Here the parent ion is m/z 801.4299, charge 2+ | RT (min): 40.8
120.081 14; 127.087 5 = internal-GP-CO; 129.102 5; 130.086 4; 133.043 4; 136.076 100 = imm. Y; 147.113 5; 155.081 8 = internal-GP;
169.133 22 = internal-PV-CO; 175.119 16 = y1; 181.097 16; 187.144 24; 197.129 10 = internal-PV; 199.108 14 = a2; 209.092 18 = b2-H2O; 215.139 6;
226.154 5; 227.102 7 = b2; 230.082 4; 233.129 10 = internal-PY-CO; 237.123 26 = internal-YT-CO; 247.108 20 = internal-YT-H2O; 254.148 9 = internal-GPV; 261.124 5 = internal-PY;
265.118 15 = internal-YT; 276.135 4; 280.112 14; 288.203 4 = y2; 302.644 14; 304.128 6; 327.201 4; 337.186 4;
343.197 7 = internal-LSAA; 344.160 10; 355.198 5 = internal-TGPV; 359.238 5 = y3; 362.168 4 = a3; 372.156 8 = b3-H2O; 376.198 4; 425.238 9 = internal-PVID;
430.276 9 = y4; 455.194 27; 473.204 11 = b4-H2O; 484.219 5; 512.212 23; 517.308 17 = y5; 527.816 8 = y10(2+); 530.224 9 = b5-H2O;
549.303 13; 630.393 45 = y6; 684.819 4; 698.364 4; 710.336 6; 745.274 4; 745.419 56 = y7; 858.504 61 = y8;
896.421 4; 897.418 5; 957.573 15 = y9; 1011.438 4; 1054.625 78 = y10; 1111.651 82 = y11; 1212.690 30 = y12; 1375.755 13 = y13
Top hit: EPYTGPVIDLSAALR
How sure: 0.99
Modifications: none
Explained intensity: 76%
Bonds covered: 13 of 14
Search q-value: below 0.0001
From protein: dihydropyrimidinase (EmuJ_000953400, A0A068YBB3)
Location: 504-518
Organism: Echinococcus multilocularis

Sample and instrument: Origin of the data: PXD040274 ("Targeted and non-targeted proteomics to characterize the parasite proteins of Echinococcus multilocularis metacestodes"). The sample is from Echinococcus multilocularis. Experimental condition: material: metacestode vesicle tissue; method: nanoLC C18, Q Exactive, data-dependent label-free. The proteins had been digested by trypsin. Method used for fragmentation: HCD.